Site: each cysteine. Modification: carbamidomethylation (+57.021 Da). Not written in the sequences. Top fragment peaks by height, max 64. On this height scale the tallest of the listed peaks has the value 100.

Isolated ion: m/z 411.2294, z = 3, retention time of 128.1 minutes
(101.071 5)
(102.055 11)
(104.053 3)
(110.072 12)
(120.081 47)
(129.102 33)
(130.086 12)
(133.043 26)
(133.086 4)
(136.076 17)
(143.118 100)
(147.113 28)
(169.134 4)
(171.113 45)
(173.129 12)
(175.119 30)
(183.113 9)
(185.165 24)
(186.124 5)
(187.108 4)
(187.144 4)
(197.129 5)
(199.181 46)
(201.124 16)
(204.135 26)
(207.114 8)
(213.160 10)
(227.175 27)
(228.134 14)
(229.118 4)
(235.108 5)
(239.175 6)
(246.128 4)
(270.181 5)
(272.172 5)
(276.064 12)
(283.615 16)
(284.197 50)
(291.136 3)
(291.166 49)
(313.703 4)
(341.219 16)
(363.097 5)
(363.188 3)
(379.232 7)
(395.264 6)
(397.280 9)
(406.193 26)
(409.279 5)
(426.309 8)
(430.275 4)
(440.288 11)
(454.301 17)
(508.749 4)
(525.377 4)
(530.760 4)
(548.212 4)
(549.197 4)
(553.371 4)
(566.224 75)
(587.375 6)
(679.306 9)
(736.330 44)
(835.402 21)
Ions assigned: 147.113 [y1]; 204.135 [y2]; 291.166 [y3]; 406.193 [y4]; 566.224 [y5]; 283.615 [y5++]; 679.306 [y6]; 736.330 [y7]; 835.402 [y8]; 171.113 [b2]; 284.197 [b3]; 397.280 [b4]; 553.371 [b6]; 129.102 [y1-H2O]; 130.086 [y1-NH3]; 186.124 [y2-H2O]; 187.108 [y2-NH3]; 548.212 [y5-H2O]; 549.197 [y5-NH3]; 143.118 [a2]; 525.377 [a6]; 185.165 [internal VL-CO]; 199.181 [internal LL-CO]; 213.160 [internal VL]; 227.175 [internal LL]; 270.181 [internal LVG]; 276.064 [internal CD]; 363.097 [internal CDS]; 133.043 [immonium C(cam)]
Likeliest peptide: AVLLVGLCDSGK
P(correct): 99%
PTMs: only the fixed ones
Molecular formula: C53H94N14O17S
Mass error: +1.8 ppm
Source protein: Signal recognition particle receptor subunit beta (SRPRB, Q9Y5M8)
Position in protein: 66-77
Neutral mass: 1230.666 Da
Residues the ladder does not order: A1-V2

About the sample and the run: The sample material stems from Homo sapiens. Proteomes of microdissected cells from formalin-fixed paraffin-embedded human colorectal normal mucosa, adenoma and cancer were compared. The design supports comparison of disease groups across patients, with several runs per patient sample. The sample: material: colorectal tissue, microdissected cells (FFPE); clinical group: normal mucosa. Protein digestion was performed with trypsin. Fragmentation | HCD.